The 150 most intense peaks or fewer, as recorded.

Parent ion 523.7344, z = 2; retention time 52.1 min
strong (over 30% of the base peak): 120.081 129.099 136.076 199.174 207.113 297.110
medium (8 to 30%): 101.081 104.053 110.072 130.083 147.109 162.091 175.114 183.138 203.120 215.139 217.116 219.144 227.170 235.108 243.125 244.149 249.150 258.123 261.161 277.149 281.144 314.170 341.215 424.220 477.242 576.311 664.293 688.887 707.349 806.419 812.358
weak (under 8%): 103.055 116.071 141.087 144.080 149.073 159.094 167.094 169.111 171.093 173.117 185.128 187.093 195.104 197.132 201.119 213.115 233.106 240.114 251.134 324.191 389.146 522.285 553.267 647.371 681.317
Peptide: SFMQEYNK
Certainty: confident, 99%
Modified residues: none
Calculated monoisotopic mass: 1045.4539 Da
Share of listed intensity explained: 35%
Backbone bonds with an ion: 5 of 7
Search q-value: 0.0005
Residues the ladder does not order: S1-F2, N7-K8
Fragment assignments: 104.053 = imm(M); 120.081 = imm(F); 136.076 = imm(Y); 207.113 = a2; 235.108 = b2; 261.161 = y2; 389.146 = int. MQE; 424.220 = y3; 553.267 = y4; 664.293 = y5-NH3; 681.317 = y5; 812.358 = y6

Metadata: The specimen is from Campylobacter jejuni subsp. jejuni 81116. The sample: strain: 81116; genome: CP000814; material: cells; extract: periplasmic proteins (osmotic shock, TCA precipitation); medium: BHI with 5% fetal bovine serum; time: 16-18 h; setting: microaerobic, 37 °C. Digestion enzyme: trypsin. The instrument in this experiment was Q Exactive.